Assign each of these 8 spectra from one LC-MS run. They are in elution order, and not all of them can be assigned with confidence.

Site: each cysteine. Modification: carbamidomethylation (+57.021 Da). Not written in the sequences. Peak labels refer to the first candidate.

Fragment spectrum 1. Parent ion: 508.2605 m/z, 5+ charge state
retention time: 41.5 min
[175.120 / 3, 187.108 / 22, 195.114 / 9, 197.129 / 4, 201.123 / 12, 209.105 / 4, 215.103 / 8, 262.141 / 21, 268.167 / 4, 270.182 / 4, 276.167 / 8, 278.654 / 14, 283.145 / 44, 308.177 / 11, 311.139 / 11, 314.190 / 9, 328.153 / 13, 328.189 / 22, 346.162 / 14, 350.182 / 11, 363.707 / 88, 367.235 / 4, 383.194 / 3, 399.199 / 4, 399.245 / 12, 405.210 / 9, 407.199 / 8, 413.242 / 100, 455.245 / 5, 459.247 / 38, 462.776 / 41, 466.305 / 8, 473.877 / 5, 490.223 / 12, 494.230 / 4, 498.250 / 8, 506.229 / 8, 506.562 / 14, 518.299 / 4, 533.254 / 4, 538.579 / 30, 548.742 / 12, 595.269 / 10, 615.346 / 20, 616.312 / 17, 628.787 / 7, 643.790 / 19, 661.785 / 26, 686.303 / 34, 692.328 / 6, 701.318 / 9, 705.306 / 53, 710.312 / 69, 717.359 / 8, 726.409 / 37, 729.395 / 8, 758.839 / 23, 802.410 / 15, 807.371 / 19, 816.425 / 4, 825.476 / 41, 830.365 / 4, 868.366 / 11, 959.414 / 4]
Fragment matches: y2 = 262.141; y3 = 399.199; y6 = 701.318; y7 = 830.365; y8 = 959.414; y9^2+ = 548.742; y11^2+ = 661.785; y12^2+ = 710.312; y12^3+ = 473.877; y13^2+ = 758.839; y13^3+ = 506.229; y14^2+ = 807.371; y14^3+ = 538.579; b2 = 209.105; b3 = 346.162; b4 = 459.247; b5^2+ = 278.654; b6^2+ = 328.189; b7 = 726.409; b7^2+ = 363.707; b8 = 825.476; b8^2+ = 413.242; b9^2+ = 462.776; b3-H2O = 328.153; int. PP = 195.114; int. PV = 197.129; int. PVA = 268.167; int. VAV = 270.182; int. PVAV = 367.235; int. PVAVV = 466.305; y13^3+ M+1 = 506.562
Suggested sequence: HAHIPVAVVPPPPEHEESQSHKD
Certainty: 99%
Formula: C112H169N33O35
Calculated mass: 2536.2459 Da
Backbone bonds with an ion: 17 of 22
Protein: UspA domain-containing protein (NEMVEDRAFT_v1g244537, A7SDN9)
Observed mass: 2536.266 Da
Termini: one end was not made by the enzyme
Residues the ladder does not order: H1-A2, P13-E14, S18-S20, K22-D23

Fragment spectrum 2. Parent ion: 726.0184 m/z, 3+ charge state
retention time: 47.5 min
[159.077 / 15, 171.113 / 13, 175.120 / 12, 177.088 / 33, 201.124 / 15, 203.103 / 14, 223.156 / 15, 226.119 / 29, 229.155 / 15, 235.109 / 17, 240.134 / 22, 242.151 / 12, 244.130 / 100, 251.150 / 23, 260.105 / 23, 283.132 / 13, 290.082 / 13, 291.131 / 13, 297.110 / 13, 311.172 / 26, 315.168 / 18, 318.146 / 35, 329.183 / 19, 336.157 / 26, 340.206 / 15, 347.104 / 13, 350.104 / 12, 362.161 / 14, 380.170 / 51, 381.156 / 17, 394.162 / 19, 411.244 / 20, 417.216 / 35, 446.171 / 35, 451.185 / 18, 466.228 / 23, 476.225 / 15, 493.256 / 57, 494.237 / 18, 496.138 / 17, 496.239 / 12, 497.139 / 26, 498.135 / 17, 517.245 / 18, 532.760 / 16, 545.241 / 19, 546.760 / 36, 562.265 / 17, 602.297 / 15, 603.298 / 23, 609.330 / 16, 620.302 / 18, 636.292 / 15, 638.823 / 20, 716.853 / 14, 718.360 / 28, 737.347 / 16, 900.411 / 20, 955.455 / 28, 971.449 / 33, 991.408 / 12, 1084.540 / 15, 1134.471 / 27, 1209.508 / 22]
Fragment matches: y1 = 175.120; y7 = 737.347; y8 = 900.411; y9 = 971.449; y10 = 1084.540; b8 = 955.455; b9^2+ = 546.760; b10^2+ = 603.298; b11^2+ = 638.823; y11-H2O^2+ = 602.297
Suggested sequence: DDTRPEQIHLAYTGTSSER
Certainty: 90%
Formula: C90H142N28O35
Calculated mass: 2175.0192 Da
Backbone bonds with an ion: 6 of 18
Protein: Purple acid phosphatase (NEMVEDRAFT_v1g208279, A7S863)
Observed mass: 2175.033 Da
Termini: one end was not made by the enzyme
Residues the ladder does not order: D1-I8, T13-E18

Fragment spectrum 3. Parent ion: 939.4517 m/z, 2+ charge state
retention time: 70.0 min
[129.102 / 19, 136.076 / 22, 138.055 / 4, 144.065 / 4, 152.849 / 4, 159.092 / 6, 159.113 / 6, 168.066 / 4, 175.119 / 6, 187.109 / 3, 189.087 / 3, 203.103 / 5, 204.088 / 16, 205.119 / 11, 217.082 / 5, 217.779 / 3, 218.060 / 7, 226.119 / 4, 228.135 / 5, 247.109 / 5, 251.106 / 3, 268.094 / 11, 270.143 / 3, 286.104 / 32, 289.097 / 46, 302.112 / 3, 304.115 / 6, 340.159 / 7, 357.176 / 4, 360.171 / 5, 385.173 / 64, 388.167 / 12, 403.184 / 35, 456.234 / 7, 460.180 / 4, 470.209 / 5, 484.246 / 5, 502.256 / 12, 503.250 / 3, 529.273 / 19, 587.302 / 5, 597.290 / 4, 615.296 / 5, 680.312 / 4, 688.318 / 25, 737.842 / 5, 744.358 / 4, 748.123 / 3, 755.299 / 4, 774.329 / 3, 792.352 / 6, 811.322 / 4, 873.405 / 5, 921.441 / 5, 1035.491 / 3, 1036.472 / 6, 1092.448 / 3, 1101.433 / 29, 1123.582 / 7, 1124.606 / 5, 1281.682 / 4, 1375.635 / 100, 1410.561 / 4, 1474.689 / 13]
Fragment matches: y1 = 175.119; y5 = 529.273; y7 = 744.358; y8 = 873.405; y9 = 1036.472; y12 = 1375.635; y12^2+ = 688.318; y13 = 1474.689; y13^2+ = 737.842; b2 = 217.082; b3 = 304.115; b4 = 403.184; b5 = 502.256; b3-H2O = 286.104; b4-H2O = 385.173; b5-H2O = 484.246; a2 = 189.087; int. SV-CO = 159.113; int. SV = 187.109; int. TPA = 270.143; int. PNQ = 340.159; imm. Y = 136.076
Suggested sequence: DTSVVPNQYENTPAADR as its M+1 isotope
Certainty: 90%
Formula: C78H121N23O31
Calculated mass: 1875.8599 Da
Backbone bonds with an ion: 9 of 16
Protein: Acetylserotonin O-methyltransferase (NEMVEDRAFT_v1g179511, A7RLU9)
Observed mass: 1876.889 Da (M+1 peak)
Residues the ladder does not order: D1-T2, P6-Q8, N11-T12, P13-D16

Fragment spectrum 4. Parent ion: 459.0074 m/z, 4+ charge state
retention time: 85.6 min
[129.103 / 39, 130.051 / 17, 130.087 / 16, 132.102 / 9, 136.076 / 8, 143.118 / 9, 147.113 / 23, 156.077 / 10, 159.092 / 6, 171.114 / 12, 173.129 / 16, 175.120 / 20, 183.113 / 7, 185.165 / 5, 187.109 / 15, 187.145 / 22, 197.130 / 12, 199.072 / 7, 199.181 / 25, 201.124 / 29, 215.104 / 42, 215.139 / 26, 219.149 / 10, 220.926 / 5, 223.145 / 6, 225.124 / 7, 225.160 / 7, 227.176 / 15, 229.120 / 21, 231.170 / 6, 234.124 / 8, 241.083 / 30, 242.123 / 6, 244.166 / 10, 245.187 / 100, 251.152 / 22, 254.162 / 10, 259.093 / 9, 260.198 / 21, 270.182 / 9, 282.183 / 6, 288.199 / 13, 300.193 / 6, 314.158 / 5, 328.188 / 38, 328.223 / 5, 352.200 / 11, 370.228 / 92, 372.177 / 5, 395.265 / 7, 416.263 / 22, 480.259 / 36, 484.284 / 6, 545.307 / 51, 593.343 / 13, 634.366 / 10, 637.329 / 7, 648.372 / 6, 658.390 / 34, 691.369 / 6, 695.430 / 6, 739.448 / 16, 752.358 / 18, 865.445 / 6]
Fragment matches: y1 = 147.113; y2 = 260.198; y6 = 739.448; y6^2+ = 370.228; y8^2+ = 484.284; b2 = 251.152; b3 = 352.200; b6 = 637.329; b7 = 752.358; b8 = 865.445; y1-H2O = 129.103; y1-NH3 = 130.087; int. PRPE = 480.259; int. PRPEI = 593.343
Suggested sequence: LHTLGDDLLDPRPEIK as its M+1 isotope
Certainty: 99%
Formula: C81H134N22O26
Calculated mass: 1830.9840 Da
Backbone bonds with an ion: 8 of 15
Protein: Laminin subunit beta-1 (NEMVEDRAFT_v1g187372, A7S9X8)
Observed mass: 1832.000 Da (M+1 peak)
Residues the ladder does not order: L1-H2, L4-D6, L9-D10, P11-E14

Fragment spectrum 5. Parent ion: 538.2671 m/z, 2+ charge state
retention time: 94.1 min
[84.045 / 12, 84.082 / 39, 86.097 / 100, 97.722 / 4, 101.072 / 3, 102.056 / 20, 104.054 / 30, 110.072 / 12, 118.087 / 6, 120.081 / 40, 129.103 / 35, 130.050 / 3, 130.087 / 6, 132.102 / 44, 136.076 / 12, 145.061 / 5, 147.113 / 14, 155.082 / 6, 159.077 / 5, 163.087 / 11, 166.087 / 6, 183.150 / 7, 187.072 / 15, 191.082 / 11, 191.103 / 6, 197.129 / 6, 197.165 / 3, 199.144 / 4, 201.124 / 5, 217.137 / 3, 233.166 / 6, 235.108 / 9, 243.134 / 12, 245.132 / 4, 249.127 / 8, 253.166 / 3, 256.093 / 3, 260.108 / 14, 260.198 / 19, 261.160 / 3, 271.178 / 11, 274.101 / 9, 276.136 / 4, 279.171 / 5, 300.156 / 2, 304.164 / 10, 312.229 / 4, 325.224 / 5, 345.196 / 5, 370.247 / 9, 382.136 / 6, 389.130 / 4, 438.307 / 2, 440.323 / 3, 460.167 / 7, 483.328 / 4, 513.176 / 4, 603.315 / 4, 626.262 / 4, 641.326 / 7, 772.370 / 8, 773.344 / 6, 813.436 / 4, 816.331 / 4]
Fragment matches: y1 = 147.113; y2 = 260.198; y5 = 641.326; y6 = 772.370; b1 = 191.082; b2 = 304.164; b6 = 816.331; y1-H2O = 129.103; y1-NH3 = 130.087; a1 = 163.087; int. HED = 382.136; int. MHED = 513.176; imm. E-H2O = 84.045; imm. K-NH3 = 84.082; imm. L/I = 86.097; imm. E = 102.056; imm. M = 104.054; imm. H = 110.072; imm. F = 120.081
Suggested sequence: [Carbamyl]-FLMHEDIK
Certainty: 40%
Alternative assignments: anything else, 60%
Observed mass: 1074.520 Da

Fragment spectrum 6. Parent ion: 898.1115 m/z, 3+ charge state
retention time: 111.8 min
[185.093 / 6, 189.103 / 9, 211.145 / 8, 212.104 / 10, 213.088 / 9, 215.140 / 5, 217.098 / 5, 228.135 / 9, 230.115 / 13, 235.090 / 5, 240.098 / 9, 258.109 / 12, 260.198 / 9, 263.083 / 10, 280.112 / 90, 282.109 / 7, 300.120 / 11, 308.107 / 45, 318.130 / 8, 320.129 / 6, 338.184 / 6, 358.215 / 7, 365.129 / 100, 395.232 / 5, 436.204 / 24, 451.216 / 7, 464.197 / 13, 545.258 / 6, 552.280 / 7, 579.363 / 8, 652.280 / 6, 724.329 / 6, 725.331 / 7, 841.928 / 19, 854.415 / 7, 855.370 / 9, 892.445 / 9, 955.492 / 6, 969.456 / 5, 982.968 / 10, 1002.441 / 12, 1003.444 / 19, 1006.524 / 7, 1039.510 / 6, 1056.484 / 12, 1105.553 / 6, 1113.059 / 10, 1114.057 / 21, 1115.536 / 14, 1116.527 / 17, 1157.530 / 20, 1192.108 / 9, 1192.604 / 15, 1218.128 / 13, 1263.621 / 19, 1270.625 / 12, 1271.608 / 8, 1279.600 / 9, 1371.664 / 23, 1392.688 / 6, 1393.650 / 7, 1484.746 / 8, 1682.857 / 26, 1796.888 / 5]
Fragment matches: y2 = 338.184; y4 = 579.363; y6 = 854.415; y7 = 969.456; y8 = 1056.484; y9 = 1157.530; y10 = 1270.625; y11 = 1371.664; y12 = 1484.746; y14 = 1682.857; y14^2+ = 841.928; y15 = 1796.888; y16^2+ = 955.492; y19^2+ = 1114.057; y21^2+ = 1192.108; b2 = 308.107; b3 = 365.129; b4 = 464.197; a2 = 280.112; a4 = 436.204; int. NP = 212.104; int. TL = 215.140; int. LN = 228.135; int. TDT-H2O = 300.120; int. TDT = 318.130; y21^2+ M+1 = 1192.604
Suggested sequence: CFGVTDTLNPTLTLTSDCDKLYR as its M+2 isotope
Certainty: 99%
Formula: C115H184N30O40S2
Calculated mass: 2689.2728 Da
Backbone bonds with an ion: 15 of 22
Protein: EGF-like domain-containing protein (NEMVEDRAFT_v1g213913, A7SKZ9)
Observed mass: 2691.313 Da (M+2 peak)
Residues the ladder does not order: C1-F2, T5-T7, P10-T11, C18-D19, K20-L21, Y22-R23

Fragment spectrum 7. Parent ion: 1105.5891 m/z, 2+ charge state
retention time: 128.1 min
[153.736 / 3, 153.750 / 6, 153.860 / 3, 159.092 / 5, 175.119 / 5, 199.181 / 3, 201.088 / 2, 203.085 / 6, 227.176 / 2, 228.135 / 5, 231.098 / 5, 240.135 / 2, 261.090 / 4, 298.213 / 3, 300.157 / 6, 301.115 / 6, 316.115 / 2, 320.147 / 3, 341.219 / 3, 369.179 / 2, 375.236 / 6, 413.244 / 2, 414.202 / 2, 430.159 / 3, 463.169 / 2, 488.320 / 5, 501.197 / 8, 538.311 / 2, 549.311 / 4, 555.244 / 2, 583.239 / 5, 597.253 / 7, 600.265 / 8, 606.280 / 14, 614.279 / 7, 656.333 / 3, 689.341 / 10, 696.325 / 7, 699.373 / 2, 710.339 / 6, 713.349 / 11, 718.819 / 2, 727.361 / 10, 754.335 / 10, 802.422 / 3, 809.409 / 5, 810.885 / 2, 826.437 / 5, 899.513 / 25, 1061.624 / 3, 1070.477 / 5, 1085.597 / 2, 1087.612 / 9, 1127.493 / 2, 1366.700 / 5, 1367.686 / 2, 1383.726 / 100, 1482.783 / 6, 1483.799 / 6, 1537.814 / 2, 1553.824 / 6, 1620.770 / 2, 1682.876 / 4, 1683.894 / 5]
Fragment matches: y1 = 175.119; y3 = 375.236; y4 = 488.320; y7 = 899.513; y8 = 1085.597; y11 = 1383.726; y12 = 1482.783; y13 = 1553.824; y14 = 1682.876; b2 = 227.176; b3 = 341.219; b6 = 656.333; b7 = 727.361; b8 = 826.437; y11-NH3 = 1366.700; b7-NH3 = 710.339; b8-NH3 = 809.409; a2 = 199.181; a7 = 699.373; int. EA = 201.088; int. IN = 228.135; int. EAV = 300.157; int. NGE = 301.115; int. GEE = 316.115; int. INGE = 414.202; int. NGEE = 430.159; imm. W = 159.092
Suggested sequence: IINGEEAVPNSWPWQLSLR as its M+1 isotope
Certainty: 99%
Formula: C101H153N27O29
Calculated mass: 2208.1328 Da
Backbone bonds with an ion: 11 of 18
Protein: Peptidase S1 domain-containing protein (NEMVEDRAFT_v1g199428, A7RMT5)
Observed mass: 2209.164 Da (M+1 peak)
Residues the ladder does not order: G4-E5, P9-S11, P13-Q15, S17-L18

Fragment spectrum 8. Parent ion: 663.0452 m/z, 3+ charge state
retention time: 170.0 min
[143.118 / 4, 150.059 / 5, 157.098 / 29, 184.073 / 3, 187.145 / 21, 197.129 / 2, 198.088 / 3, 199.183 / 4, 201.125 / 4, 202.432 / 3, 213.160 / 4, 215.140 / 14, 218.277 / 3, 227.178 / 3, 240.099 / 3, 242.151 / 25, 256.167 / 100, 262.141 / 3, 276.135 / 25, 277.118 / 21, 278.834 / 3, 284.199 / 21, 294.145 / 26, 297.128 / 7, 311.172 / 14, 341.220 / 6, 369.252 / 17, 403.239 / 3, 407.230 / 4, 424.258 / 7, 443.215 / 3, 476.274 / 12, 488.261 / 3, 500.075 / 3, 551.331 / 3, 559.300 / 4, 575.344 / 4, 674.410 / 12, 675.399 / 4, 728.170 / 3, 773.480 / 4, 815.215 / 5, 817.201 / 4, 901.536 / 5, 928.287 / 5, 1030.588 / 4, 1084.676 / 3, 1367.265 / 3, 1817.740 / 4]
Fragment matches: y2 = 262.141; y4 = 476.274; y5 = 575.344; y6 = 674.410; y7 = 773.480; y8 = 901.536; y9 = 1030.588; b2 = 215.140; b2-H2O = 197.129; a2 = 187.145
Suggested sequence: TLLSVDDLVEQVVVTLDK as its M+1 isotope
Certainty: 90%
Formula: C88H152N20O31
Calculated mass: 1985.0932 Da
Backbone bonds with an ion: 8 of 17
Protein: Sulfatase N-terminal domain-containing protein (NEMVEDRAFT_v1g80221, A7RFZ5)
Observed mass: 1986.114 Da (M+1 peak)
Residues the ladder does not order: T1-L2, L3-V9, T15-L16, D17-K18

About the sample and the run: The sample derives from Nematostella vectensis. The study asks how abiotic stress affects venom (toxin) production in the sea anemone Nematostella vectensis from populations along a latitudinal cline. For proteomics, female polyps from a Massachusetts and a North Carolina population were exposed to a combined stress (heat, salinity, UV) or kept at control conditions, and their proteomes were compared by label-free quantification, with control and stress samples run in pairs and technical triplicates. Conditions of this sample: material: whole polyps (3 females pooled); strain: North Carolina population; treatment: control (20 °C, normal conditions). Protease used: trypsin. Instrument: Q Exactive; fragmentation: HCD.